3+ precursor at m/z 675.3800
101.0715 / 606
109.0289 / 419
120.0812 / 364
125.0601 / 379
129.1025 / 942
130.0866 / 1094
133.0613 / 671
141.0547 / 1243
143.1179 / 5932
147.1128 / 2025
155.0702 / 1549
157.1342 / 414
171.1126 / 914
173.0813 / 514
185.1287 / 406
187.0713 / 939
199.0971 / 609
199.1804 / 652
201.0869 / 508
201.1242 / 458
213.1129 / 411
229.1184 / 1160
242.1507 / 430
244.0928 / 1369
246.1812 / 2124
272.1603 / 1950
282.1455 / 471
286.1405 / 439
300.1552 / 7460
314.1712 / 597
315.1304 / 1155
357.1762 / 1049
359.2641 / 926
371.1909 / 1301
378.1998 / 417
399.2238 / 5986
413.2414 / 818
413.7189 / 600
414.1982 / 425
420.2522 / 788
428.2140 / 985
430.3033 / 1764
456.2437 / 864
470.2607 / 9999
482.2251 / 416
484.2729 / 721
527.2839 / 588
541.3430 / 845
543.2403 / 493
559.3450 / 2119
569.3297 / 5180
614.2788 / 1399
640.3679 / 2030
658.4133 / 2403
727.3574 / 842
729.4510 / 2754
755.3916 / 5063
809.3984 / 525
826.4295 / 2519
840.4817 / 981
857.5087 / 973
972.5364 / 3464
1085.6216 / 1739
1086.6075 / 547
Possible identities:
* [Carbamidomethyl]-IEVAVADALLDQAVEAIVK - 0.90
PTMs: carbamidomethylation on the N-terminus
Measured neutral mass: 2023.118 Da
Stretches of unproven order: none
Fragment ions:
* 147.1128 = y1
* 246.1812 = y2
* 359.2641 = y3
* 430.3033 = y4
* 559.3450 = y5
* 658.4133 = y6
* 729.4510 = y7
* 857.5087 = y8
* 972.5364 = y9
* 1085.6216 = y10
* 171.1126 = b1
* 300.1552 = b2
* 399.2238 = b3
* 470.2607 = b4
* 569.3297 = b5
* 640.3679 = b6
* 755.3916 = b7
* 826.4295 = b8
* 129.1025 = y1-H2O
* 130.0866 = y1-NH3
* 840.4817 = y8-NH3
* 420.2522 = y8-H2O++
* 282.1455 = b2-H2O
* 143.1179 = a1
* 272.1603 = a2
* 157.1342 = int AL-CO
* 185.1287 = int AL
* 187.0713 = int AD
* 201.0869 = int EA
* 201.1242 = int EV-CO
* 229.1184 = int EV
* 242.1507 = int AVA
* 244.0928 = int DQ
* 286.1405 = int VAD
* 314.1712 = int EAI
* 315.1304 = int DQA
* 357.1762 = int LDQ
* 371.1909 = int ADAL
* 413.2414 = int DALL
* 414.1982 = int DQAV
* 428.2140 = int LDQA
* 101.0715 = imm Q

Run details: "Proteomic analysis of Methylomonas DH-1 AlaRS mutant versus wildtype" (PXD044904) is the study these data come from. Sample source (organism): Methylomonas sp. Conditions of this sample: strain: DH-1; material: cells; medium: nitrate mineral salts medium with 20% methane. The protease used was trypsin. Which instrument and fragmentation? Q Exactive Plus and HCD.